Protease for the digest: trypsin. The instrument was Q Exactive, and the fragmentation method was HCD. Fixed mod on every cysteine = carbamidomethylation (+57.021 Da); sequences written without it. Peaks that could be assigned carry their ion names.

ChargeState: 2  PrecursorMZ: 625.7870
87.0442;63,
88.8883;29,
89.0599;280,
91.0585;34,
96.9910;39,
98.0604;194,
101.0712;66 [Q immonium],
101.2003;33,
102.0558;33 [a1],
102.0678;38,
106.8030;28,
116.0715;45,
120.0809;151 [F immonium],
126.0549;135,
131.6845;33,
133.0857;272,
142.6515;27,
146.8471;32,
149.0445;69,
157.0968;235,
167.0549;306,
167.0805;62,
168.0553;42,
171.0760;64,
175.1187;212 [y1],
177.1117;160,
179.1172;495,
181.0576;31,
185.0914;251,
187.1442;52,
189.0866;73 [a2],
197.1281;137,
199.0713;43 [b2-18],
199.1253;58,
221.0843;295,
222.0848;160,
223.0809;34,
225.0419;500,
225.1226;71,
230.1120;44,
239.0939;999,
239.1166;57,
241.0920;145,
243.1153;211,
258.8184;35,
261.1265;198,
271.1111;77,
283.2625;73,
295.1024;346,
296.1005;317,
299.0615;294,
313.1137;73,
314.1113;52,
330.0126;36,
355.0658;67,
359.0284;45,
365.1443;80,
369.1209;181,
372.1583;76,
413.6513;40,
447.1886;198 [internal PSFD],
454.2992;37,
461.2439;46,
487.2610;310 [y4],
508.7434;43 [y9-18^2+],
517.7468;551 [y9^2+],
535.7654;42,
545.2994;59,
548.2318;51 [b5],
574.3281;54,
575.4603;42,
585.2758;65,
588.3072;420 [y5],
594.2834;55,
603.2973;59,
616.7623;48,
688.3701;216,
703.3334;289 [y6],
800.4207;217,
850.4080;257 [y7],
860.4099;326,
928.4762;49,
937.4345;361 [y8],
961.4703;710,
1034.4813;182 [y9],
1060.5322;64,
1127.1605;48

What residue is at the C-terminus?
R, arginine.

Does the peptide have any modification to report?
Nope.

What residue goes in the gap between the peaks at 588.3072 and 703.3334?
A difference of 115.0262 is observed; it matches aspartate (D), residue mass 115.0269.

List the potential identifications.
#1 ESPSFDTPSQR (confidence 0.99)

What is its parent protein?
Sodium-driven chloride bicarbonate exchanger (Slc4a10, Q5DTL9), residues 88 to 98.